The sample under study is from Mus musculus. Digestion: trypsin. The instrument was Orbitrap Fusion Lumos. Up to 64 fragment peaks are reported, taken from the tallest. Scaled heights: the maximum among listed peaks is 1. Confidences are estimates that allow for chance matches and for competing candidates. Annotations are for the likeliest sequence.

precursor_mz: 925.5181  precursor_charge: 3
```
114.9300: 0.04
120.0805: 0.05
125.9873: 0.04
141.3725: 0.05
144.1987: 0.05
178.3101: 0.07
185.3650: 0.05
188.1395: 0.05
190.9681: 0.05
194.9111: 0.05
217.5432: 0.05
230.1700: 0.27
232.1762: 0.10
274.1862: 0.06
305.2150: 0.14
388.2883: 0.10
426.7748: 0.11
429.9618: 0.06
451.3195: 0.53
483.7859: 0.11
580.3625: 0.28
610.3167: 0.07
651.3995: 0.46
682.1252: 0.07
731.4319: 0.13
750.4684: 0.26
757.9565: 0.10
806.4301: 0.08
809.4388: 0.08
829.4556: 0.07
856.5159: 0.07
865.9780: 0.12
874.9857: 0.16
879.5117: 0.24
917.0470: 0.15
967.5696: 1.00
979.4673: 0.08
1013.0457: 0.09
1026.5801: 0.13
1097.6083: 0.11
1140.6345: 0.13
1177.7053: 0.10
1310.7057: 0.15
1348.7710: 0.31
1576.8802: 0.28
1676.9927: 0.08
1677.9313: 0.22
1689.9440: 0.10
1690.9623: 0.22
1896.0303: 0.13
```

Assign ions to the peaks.
967.57 b3; 451.32 y1; 651.40 y3; 1348.77 b7; 1576.88 b9; 580.36 y2; 750.47 y4; 879.51 y5; 1677.93 b10; 874.99 b11^2; 305.22 tag ion; 1026.58 y6; 1896.03 b12; 731.43 b8^2; 865.98 b11-H2O^2; 426.77 b2^2; 1097.61 y7; 1177.71 b5; 1013.05 b13^2; 610.32 internal PIGNLN(deam); 120.08 Imm-F

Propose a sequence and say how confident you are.
(tmtpro)-K(tmtpro)DDPIGNLN(deam)TAFEVAEK(tmtpro)
P(correct): 99%

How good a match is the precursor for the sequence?
A theoretical m/z of 925.5179 puts the error at +0.2 ppm.

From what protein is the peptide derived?
Alpha-actinin-3 (Actn3, O88990), residues 211 to 227.